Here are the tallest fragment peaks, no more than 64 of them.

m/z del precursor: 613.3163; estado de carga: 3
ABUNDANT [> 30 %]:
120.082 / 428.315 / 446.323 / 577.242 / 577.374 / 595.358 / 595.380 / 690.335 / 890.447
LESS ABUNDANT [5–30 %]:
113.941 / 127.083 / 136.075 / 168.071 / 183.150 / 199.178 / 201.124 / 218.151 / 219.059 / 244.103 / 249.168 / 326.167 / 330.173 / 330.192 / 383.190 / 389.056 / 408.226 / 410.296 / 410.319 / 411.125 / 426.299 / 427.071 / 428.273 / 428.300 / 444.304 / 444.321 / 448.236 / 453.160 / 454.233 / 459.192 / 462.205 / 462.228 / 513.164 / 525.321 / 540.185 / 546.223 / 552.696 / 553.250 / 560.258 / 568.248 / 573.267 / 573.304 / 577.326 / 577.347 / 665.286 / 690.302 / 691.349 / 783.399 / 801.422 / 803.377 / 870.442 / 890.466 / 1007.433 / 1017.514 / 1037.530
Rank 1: AGPIDAYLFSLIDEDAK (90%)
Mods: none | Chemical formula: C84H128N18O28 | Theoretical neutral mass: 1836.9145 Da | Matched intensity: 30% | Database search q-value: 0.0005
Assignments:
ion	m/z
imm(F)	120.082
imm(Y)	136.075
y2-NH3	201.124
y2	218.151
b5	454.233
y4	462.228
y5	577.242
y6	690.335
b8-H2O	783.399
b8	801.422
y8	890.447
b10-H2O	1017.514
y9	1037.530

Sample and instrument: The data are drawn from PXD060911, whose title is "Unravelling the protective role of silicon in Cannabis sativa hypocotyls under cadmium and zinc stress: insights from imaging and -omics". Species of origin: Cannabis sativa. Conditions of this sample: material: hypocotyl; treatment: cadmium + silicon. Proteolysis was carried out with trypsin. The instrument was TripleTOF 6600, and the fragmentation method was CID.